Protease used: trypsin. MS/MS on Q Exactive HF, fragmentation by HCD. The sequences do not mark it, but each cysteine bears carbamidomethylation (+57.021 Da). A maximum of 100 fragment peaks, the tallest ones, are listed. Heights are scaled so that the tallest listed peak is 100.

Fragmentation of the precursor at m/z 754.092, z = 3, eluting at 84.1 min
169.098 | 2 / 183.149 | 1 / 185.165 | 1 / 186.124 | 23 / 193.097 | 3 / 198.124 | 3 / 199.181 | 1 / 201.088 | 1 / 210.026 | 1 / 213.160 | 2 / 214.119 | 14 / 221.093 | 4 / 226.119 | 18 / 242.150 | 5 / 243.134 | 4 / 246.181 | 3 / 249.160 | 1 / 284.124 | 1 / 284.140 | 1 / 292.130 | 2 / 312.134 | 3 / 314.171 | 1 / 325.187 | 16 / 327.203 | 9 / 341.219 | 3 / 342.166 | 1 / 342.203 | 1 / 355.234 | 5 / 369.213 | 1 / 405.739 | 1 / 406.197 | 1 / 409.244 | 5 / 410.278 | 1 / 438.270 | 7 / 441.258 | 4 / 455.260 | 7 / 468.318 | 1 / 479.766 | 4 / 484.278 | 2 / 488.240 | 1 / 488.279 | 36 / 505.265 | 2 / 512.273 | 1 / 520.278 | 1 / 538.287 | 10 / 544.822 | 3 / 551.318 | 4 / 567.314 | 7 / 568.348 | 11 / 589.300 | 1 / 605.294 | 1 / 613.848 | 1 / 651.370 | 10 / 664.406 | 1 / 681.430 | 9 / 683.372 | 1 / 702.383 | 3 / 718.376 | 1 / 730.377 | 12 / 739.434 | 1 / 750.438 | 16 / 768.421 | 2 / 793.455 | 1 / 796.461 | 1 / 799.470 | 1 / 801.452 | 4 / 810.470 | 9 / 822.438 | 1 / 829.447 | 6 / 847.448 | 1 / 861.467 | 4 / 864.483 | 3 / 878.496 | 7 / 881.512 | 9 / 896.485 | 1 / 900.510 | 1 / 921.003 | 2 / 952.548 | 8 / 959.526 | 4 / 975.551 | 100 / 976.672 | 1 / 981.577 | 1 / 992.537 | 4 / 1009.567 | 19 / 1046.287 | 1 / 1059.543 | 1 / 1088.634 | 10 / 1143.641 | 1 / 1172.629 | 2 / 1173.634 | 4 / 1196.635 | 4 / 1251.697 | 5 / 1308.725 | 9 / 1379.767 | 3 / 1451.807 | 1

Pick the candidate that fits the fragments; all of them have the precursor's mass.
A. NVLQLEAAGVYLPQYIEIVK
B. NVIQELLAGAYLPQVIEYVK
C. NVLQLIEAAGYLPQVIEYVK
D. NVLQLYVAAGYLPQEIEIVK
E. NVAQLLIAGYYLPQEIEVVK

Option: C; peptide: NVLQLIEAAGYLPQVIEYVK. Ion types: b and y; matched: 7 for A, 19 for B, 23 for C, 5 for D and 2 for E.

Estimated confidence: high, 99%
Ion assignments: y2 at 246.181 | y3 at 409.244 | y4 at 538.287 | y5 at 651.370 | y6 at 750.438 | y7 at 878.496 | y8 at 975.551 | y8++ at 488.279 | y9 at 1088.634 | y9++ at 544.822 | y10 at 1251.697 | y11 at 1308.725 | y12 at 1379.767 | b2 at 214.119 | b3 at 327.203 | b4 at 455.260 | b5 at 568.348 | b6 at 681.430 | b7 at 810.470 | b8 at 881.512 | b9 at 952.548 | b10 at 1009.567 | b11 at 1172.629 | y4-H2O at 520.278 | y7-NH3 at 861.467 | y8-NH3++ at 479.766 | b5-NH3 at 551.318 | b6-NH3 at 664.406 | b7-NH3 at 793.455 | b8-NH3 at 864.483 | b10-NH3 at 992.537 | a2 at 186.124 | a10 at 981.577 | internal-VL-CO at 185.165 | internal-GY-CO at 193.097 | internal-PQ-CO at 198.124 | internal-EA at 201.088 | internal-VL at 213.160 | internal-GY at 221.093 | internal-PQ at 226.119 | internal-LQ at 242.150 | internal-IE at 243.134 | internal-AGY at 292.130 | internal-IEA at 314.171 | internal-PQV at 325.187 | internal-VLQ at 341.219 | internal-VIE at 342.203 | internal-LQL at 355.234 | internal-IEY at 406.197 | internal-LPQV at 438.270 | internal-LQLI at 468.318 | internal-QLIE at 484.278 | internal-VIEY at 505.265 | internal-PQVIE at 567.314 | internal-PQVIEY at 730.377